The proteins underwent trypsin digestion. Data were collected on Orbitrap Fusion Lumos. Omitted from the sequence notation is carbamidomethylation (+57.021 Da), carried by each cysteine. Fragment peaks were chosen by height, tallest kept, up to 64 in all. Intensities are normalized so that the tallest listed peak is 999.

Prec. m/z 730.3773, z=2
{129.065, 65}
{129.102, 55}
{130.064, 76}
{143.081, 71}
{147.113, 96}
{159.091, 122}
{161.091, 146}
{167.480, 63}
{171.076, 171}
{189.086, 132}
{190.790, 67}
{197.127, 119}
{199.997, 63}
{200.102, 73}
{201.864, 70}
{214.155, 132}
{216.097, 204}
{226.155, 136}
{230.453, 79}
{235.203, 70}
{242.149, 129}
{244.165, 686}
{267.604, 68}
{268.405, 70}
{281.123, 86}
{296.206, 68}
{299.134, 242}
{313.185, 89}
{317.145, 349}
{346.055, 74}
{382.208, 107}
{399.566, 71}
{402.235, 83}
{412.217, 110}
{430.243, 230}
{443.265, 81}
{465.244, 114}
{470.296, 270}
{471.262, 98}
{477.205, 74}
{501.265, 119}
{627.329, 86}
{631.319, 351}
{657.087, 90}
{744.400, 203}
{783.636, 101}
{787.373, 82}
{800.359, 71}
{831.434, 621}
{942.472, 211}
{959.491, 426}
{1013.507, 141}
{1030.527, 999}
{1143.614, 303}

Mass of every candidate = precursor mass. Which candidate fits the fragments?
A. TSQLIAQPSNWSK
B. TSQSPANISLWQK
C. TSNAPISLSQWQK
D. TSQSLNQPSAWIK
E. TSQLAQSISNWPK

Best fit: E
Matched b and y ions by option: 5 for A, 4 for B, 2 for C, 4 for D and 11 for E.

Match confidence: confident
Peak labels: [(244.17, "y2"), (831.43, "y7"), (959.49, "y8"), (631.32, "y5"), (317.15, "b3"), (1143.61, "y10"), (299.13, "b3-H2O"), (430.24, "y3"), (942.47, "y8-NH3"), (216.10, "SQ internal"), (744.40, "y6"), (171.08, "b2-H2O"), (161.09, "a2"), (226.16, "y2-H2O"), (214.16, "QL-CO internal"), (189.09, "b2"), (242.15, "QL internal"), (159.09, "Imm-W"), (501.27, "b5"), (412.22, "b4-H2O"), (147.11, "y1"), (313.19, "QLA internal"), (627.33, "y11-H2O++"), (200.10, "AQ internal"), (129.10, "y1-H2O")]